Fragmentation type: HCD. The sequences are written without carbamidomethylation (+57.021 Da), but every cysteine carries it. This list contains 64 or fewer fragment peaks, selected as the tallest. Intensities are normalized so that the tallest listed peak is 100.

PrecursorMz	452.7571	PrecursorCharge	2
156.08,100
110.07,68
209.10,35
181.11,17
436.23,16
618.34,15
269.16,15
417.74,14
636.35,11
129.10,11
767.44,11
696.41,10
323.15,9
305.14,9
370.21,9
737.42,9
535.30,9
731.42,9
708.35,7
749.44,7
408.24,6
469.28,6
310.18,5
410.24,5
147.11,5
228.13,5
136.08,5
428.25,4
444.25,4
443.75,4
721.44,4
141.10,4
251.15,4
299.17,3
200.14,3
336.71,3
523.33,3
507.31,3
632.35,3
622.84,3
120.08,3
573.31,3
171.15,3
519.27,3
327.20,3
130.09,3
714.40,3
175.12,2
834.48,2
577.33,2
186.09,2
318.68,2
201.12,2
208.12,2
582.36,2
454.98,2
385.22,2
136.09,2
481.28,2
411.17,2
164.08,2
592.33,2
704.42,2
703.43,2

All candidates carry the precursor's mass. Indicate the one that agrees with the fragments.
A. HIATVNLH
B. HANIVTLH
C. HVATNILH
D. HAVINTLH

Answer: B
Matched b and y ions: 7 for A, 14 for B, 7 for C and 11 for D.

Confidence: high, 99%
Fragment assignments: 110.07 immonium H, 156.08 y1, 181.11 a2, 186.09 AN internal, 200.14 NI-CO internal, 201.12 VT internal, 209.10 b2, 228.13 NI internal, 251.15 y2-H2O, 269.16 y2, 299.17 ANI internal, 305.14 b3-H2O, 318.68 b6++, 323.15 b3, 327.20 NIV internal, 370.21 y3, 408.24 a4, 428.25 NIVT internal, 436.23 b4, 443.75 precursor-H2O++, 444.25 precursor-H2O++ iso1, 469.28 y4, 507.31 a5, 535.30 b5, 582.36 y5, 618.34 b6-H2O, 636.35 b6, 696.41 y6, 721.44 a7, 731.42 b7-H2O, 749.44 b7, 767.44 y7